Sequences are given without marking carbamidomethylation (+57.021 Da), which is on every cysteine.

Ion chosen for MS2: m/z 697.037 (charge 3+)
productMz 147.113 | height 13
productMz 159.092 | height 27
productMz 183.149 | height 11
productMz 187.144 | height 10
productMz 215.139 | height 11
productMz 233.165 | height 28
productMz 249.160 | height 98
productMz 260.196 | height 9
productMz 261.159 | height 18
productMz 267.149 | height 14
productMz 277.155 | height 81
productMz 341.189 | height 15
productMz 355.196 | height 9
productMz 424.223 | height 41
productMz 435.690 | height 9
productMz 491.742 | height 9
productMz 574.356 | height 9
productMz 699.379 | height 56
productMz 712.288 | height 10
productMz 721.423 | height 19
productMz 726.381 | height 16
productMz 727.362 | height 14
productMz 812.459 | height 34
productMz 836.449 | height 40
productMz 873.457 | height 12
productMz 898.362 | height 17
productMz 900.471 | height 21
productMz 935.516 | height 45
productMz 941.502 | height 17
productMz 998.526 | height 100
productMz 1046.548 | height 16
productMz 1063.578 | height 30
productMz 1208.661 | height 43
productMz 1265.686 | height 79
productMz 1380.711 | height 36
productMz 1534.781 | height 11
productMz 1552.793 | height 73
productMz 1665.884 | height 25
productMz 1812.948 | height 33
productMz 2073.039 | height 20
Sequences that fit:
- LYFITADGPIGELGSTIGHK [99%]
Modifications: none
Calculated monoisotopic mass: 2088.0892 Da
Explained intensity: 72%
Backbone bonds with an ion: 14 of 19
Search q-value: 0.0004
Stretches of unproven order: L1-Y2, P9-I10, G14-S15, T16-I17, G18-H19
Marked peaks: {"147.113": "y1", "187.144": "int IT-28", "215.139": "int IT", "233.165": "int FI-28", "249.160": "a2", "261.159": "int FI", "267.149": "y2-17", "277.155": "b2", "341.189": "y3", "424.223": "b3", "699.379": "y7", "726.381": "y15^2", "812.459": "y8", "941.502": "y9", "998.526": "y10", "1208.661": "y12", "1265.686": "y13", "1380.711": "y14", "1534.781": "b15", "1552.793": "y16", "1665.884": "y17", "1812.948": "y18"}

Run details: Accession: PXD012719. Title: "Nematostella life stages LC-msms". Source species: Nematostella vectensis. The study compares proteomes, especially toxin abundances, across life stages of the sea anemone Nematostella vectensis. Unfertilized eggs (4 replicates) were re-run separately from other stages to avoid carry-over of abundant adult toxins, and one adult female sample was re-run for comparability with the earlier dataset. The proteins had been digested by trypsin. Run on Q Exactive. The software merged each recognised isotope cluster into one peak at charge 1.